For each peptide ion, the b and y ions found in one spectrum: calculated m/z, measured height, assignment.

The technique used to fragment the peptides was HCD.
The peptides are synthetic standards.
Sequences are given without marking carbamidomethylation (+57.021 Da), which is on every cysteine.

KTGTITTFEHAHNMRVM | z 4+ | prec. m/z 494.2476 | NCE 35
150.0583	24	y1
230.1499	8	b2
249.1267	15	y2
251.1552	4	b5^2+
287.1714	7	b3
301.6790	3	b6^2+
352.2029	5	b7^2+
388.2191	50	b4
394.1887	12	y6^2+
405.2278	13	y3
424.5306	7	y10^3+
429.7073	18	y7^2+
490.2584	5	b9^2+
498.2367	100	y8^2+
501.3031	59	b5
536.2683	31	y4
562.7581	59	y9^2+
602.3508	13	b6
636.2922	92	y10^2+
650.3113	54	y5
686.8161	95	y11^2+
703.3985	7	b7
737.3399	65	y12^2+
787.3702	81	y6
858.4073	72	y7
995.4662	20	y8
1124.5088	10	y9

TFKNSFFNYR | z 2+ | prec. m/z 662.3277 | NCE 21
175.1190	3	y1
249.1234	11	b2
338.1823	4	y2
377.2183	9	b3
452.2252	5	y3
491.2613	14	b4
538.2696	100	y8^2+
578.2933	4	b5
599.2936	11	y4
611.8038	11	y9^2+
725.3617	4	b6
746.3621	11	y5
833.3940	24	y6
872.4301	1	b7
947.4370	55	y7
986.4730	1	b8
1075.5320	18	y8
1149.5364	1	b9

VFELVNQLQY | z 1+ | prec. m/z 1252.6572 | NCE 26
247.1441	7	b2
310.1397	15	y2
376.1867	25	b3
423.2238	11	y3
489.2708	57	b4
551.2824	11	y4
588.3392	47	b5
665.3253	36	y5
702.3821	28	b6
764.3937	12	y6
830.4407	92	b7
877.4778	7	y7
943.5247	100	b8
1006.5204	5	y8
1071.5834	36	b9

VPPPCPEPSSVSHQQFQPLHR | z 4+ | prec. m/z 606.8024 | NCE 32
175.1190	17	y1
197.1284	22	b2
261.6610	9	y4^2+
294.1812	4	b3
312.1779	10	y2
391.2340	2	b4
425.2619	4	y3
522.3147	96	y4
527.2831	3	y8^2+
549.9498	20	y14^3+
551.2646	68	b5
595.8125	12	y9^2+
625.3150	2	y16^3+
639.3286	12	y10^2+
648.3174	3	b6
650.3733	12	y5
688.8627	10	y11^2+
711.0095	3	y18^3+
732.3787	22	y12^2+
743.3604	39	y19^3+
750.3510	3	b14^2+
775.8948	22	y13^2+
777.3600	25	b7
797.4417	11	y6
814.3803	10	b15^2+
824.4211	100	y14^2+
887.9145	6	b16^2+
888.9424	3	y15^2+
925.5002	11	y7
937.4688	11	y16^2+
961.4448	2	b9
1048.4768	2	b10
1053.5588	11	y8
1066.0105	2	y18^2+
1190.6178	5	y9
1277.6498	6	y10

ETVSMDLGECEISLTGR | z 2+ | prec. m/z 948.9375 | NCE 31
175.1190	4	y1
231.0975	11	b2
232.1404	13	y2
330.1660	5	b3
333.1881	22	y3
417.1980	6	b4
446.2722	12	y4
533.3042	40	y5
617.8085	2	y11^2+
646.3882	13	y6
663.2654	7	b6
775.4308	9	y7
935.4615	31	y8
1064.5040	18	y9
1121.5255	100	y10
1234.6096	34	y11
1349.6366	41	y12
1480.6770	16	y13
1567.7091	19	y14

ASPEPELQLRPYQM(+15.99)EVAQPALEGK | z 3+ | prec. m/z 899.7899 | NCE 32
147.1128	4	y1
159.0764	8	b2
204.1343	29	y2
256.1292	5	b3
333.1768	21	y3
385.1718	10	b4
446.2609	20	y4
517.2980	4	y5
521.2824	1	y10^2+
614.3508	100	y6
742.4094	8	y7
755.3884	1	b13^2+
788.8875	7	y14^2+
813.4465	25	y8
852.4098	1	b8
866.9380	11	y15^2+
912.5149	10	y9
923.4800	17	y16^2+
965.4938	1	b9
987.5093	18	y17^2+
1041.5575	6	y10
1044.0514	27	y18^2+
1108.5726	10	y19^2+
1121.5950	3	b10
1157.0990	93	y20^2+
1188.5929	3	y11
1221.6204	5	y21^2+
1270.1467	5	y22^2+
1576.7676	2	y14

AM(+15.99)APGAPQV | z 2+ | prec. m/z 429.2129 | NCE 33
118.0863	35	y1
219.0798	43	b2
246.1448	6	y2
290.1169	28	b3
343.1976	39	y3
444.1911	37	b5
471.2562	8	y5
515.2283	100	b6

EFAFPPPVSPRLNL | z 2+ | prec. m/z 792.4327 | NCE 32
277.1183	21	b2
348.1554	32	b3
448.2716	14	y8^2+
495.2238	2	b4
496.7980	75	y9^2+
545.3244	79	y10^2+
592.2766	1	b5
612.3828	6	y5
618.8586	1	y11^2+
699.4148	10	y6
798.4832	3	y7
895.5359	32	y8
972.4825	1	b9
992.5887	41	y9
1089.6415	100	y10
1236.7100	4	y11
1307.7471	2	y12

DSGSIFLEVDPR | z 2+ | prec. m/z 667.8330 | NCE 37
175.1190	7	y1
203.0663	7	b2
260.0877	3	b3
272.1717	100	y2
347.1198	7	b4
387.1987	1	y3
460.2038	1	b5
486.2671	1	y4
607.2722	1	b6
615.3097	4	y5
728.3937	6	y6
875.4622	13	y7
988.5462	3	y8
1075.5782	1	y9
1132.5997	1	y10

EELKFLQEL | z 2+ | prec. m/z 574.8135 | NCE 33
132.1019	100	y1
259.0925	41	b2
261.1445	12	y2
372.1765	12	b3
389.2031	20	y3
500.2715	31	b4
647.3399	20	b5
760.4240	37	b6
777.4505	31	y6
888.4825	13	b7
890.5346	26	y7
1017.5251	6	b8

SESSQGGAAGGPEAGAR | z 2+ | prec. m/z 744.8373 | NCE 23
175.1190	10	y1
217.0819	10	b2
246.1561	4	y2
303.1775	26	y3
304.1139	7	b3
374.2146	16	y4
391.1460	5	b4
519.2045	23	b5
549.7679	16	y13^2+
576.2260	11	b6
593.2840	20	y14^2+
600.3100	23	y6
633.2474	7	b7
636.8000	56	y15^2+
657.3315	36	y7
701.3213	2	y16^2+
704.2845	29	b8
714.3529	100	y8
775.3217	37	b9
785.3900	78	y9
832.3431	17	b10
856.4272	19	y10
889.3646	10	b11
913.4486	29	y11
970.4701	73	y12
1098.5287	12	y13
1115.4600	7	b13
1185.5607	3	y14
1186.4971	11	b14
1243.5186	1	b15
1272.5928	3	y15
1314.5557	6	b16

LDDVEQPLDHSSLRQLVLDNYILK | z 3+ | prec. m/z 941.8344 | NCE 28
147.1128	20	y1
229.1183	16	b2
260.1969	41	y2
344.1452	100	b3
373.2809	8	y3
443.2137	34	b4
572.2562	29	b5
650.3872	22	y5
700.3148	30	b6
765.4141	9	y6
787.9669	5	y13^2+
831.4828	6	y14^2+
878.4982	6	y7
900.0123	24	y15^2+
910.4517	6	b8
923.9683	6	b16^2+
977.5666	5	y8
1062.5942	73	y18^2+
1087.5580	7	b19^2+
1126.6235	9	y19^2+
1144.5795	7	b20^2+
1191.1448	8	y20^2+